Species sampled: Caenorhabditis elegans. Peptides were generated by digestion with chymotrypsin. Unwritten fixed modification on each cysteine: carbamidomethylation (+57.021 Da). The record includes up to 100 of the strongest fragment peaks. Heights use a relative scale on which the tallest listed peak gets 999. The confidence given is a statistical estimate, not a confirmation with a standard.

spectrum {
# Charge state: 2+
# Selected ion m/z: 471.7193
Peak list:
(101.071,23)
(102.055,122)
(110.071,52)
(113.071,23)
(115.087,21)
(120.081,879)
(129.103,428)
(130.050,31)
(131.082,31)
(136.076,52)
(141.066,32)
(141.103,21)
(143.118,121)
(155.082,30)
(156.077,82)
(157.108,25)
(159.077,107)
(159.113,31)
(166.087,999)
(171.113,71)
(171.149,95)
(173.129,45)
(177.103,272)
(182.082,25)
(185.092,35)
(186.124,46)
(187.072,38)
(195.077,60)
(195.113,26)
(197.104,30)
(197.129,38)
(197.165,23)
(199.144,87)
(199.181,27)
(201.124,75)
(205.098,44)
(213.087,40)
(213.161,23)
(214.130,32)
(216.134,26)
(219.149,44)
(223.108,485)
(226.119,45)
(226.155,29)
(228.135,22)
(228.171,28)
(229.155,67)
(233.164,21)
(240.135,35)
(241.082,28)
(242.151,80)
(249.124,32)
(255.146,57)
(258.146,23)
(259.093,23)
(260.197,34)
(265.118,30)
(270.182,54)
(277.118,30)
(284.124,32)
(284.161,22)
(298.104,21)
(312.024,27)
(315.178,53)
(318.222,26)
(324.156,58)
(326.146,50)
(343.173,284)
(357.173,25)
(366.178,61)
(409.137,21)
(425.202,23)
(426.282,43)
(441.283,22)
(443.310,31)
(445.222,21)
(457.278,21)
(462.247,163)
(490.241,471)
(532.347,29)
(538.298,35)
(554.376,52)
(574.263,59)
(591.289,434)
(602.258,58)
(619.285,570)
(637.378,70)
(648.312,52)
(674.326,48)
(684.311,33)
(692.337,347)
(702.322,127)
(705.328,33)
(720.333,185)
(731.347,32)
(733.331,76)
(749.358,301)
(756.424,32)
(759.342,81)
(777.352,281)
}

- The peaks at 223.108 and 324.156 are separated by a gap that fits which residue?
  With a residue mass of 101.048, threonine (T) matches the gap of 101.048.

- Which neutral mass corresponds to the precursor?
  Result 941.424 Da; calc: (m/z − 1.00728) × 2.

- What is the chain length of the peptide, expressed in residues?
  8 residues long.

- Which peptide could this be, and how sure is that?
  #1 RGEFETGF (very strong)

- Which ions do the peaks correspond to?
  166.087 (y1); 223.108 (y2); 324.156 (y3); 214.130 (b2); 343.173 (b3); 490.241 (b4); 619.285 (b5); 720.333 (b6); 777.352 (b7); 205.098 (y2-H2O); 197.104 (b2-NH3); 326.146 (b3-NH3); 602.258 (b5-NH3); 702.322 (b6-H2O); 759.342 (b7-H2O); 315.178 (a3); 462.247 (a4); 591.289 (a5); 692.337 (a6); 749.358 (a7); 131.082 (int TG-CO); 141.066 (int TG-H2O); 159.077 (int TG); 187.072 (int GE); 249.124 (int EF-CO); 277.118 (int EF); 102.055 (immonium E); 120.081 (immonium F)

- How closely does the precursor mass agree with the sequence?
  The calculated m/z equals 471.7194; accordingly, the error equals -0.3 ppm.

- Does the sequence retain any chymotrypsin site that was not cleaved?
  The enzyme failed to cut after F4, giving a count of 1.